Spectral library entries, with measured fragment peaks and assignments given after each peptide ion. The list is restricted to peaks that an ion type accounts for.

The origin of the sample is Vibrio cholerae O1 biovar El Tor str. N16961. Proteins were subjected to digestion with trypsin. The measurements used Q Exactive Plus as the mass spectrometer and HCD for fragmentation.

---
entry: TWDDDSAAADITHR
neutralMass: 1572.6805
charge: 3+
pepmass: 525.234
peaks:
- [110.071, 0.19, "H immonium"]
- [159.091, 0.39, "W immonium"]
- [175.118, 0.25, "y1"]
- [203.066, 0.15, "internal-DS"]
- [229.117, 0.12, "internal-DI"]
- [231.060, 0.21, "internal-DD"]
- [260.138, 0.68, "a2"]
- [288.133, 0.22, "b2"]
- [312.177, 0.16, "y2"]
- [413.223, 0.58, "y3"]
- [641.334, 0.70, "y5"]
- [712.364, 0.79, "y6"]
- [783.403, 1.00, "y7"]
- [854.440, 0.49, "y8"]
Chance of being right: 0.99

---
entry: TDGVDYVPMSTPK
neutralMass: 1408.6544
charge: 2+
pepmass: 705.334
peaks:
- [136.077, 0.08, "Y immonium"]
- [147.114, 0.08, "y1"]
- [189.086, 0.17, "a2"]
- [217.081, 0.29, "b2"]
- [244.164, 0.16, "y2"]
- [272.123, 0.15, "internal-DGV"]
- [274.102, 0.50, "b3"]
- [279.096, 0.05, "internal-DY"]
- [345.178, 0.18, "a4"]
- [345.215, 0.06, "y3"]
- [373.169, 0.06, "b4"]
- [417.179, 0.09, "internal-PMST"]
- [470.185, 0.08, "b5-H2O"]
- [488.193, 0.05, "b5"]
- [633.246, 0.08, "b6-H2O"]
- [660.335, 1.00, "y6"]
- [922.468, 0.21, "y8"]
- [1037.493, 0.57, "y9"]
- [1193.583, 0.13, "y11"]
Chance of being right: 0.99

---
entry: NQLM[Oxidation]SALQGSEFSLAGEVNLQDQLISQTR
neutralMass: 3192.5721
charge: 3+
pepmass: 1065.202
peaks:
- [120.081, 0.31, "F immonium"]
- [175.119, 0.20, "y1"]
- [201.124, 0.07, "internal-SL"]
- [229.117, 0.06, "internal-EV"]
- [243.108, 0.23, "b2"]
- [276.167, 0.19, "y2"]
- [356.192, 0.10, "b3"]
- [404.229, 0.07, "y3"]
- [491.257, 1.00, "y4"]
- [503.227, 0.20, "b4"]
- [590.264, 0.05, "b5"]
- [604.342, 0.23, "y5"]
- [661.304, 0.17, "b6"]
- [717.428, 0.16, "y6"]
- [756.374, 0.06, "b7-H2O"]
- [774.380, 0.21, "b7"]
- [845.484, 0.17, "y7"]
- [960.498, 0.34, "y8"]
- [1088.557, 0.34, "y9"]
- [1175.536, 0.08, "b11"]
- [1201.645, 0.17, "y10"]
- [1315.679, 0.45, "y11"]
- [1414.748, 0.19, "y12"]
- [1600.798, 0.22, "y14"]
Chance of being right: 0.99

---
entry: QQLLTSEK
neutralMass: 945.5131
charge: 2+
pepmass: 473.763
peaks:
- [101.071, 1.00, "a1"]
- [102.055, 0.41, "E immonium"]
- [129.102, 0.45, "y1-H2O"]
- [130.086, 0.30, "y1-NH3"]
- [147.112, 0.59, "y1"]
- [239.113, 0.24, "b2-H2O"]
- [240.097, 0.55, "b2-NH3"]
- [258.144, 0.16, "y2-H2O"]
- [276.154, 0.15, "y2"]
- [352.196, 0.14, "b3-H2O"]
- [353.180, 0.35, "b3-NH3"]
- [363.186, 0.33, "y3"]
- [464.233, 0.93, "y4"]
- [464.757, 0.71, "prec-H2O++"]
- [577.317, 0.59, "y5"]
- [690.401, 0.67, "y6"]
Chance of being right: 0.99

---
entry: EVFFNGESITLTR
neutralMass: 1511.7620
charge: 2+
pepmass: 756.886
peaks:
- [102.055, 0.06, "a1"]
- [120.080, 1.00, "F immonium"]
- [175.118, 0.12, "y1"]
- [201.122, 0.48, "a2"]
- [229.116, 0.39, "b2"]
- [276.164, 0.06, "y2"]
- [376.183, 0.18, "b3"]
- [490.295, 0.24, "y4"]
- [603.381, 0.07, "y5"]
- [690.405, 0.21, "y6"]
- [876.478, 0.49, "y8"]
- [973.479, 0.11, "y9-NH3"]
- [990.516, 0.61, "y9"]
- [1137.572, 0.34, "y10"]
- [1284.637, 0.23, "y11"]
Chance of being right: 0.99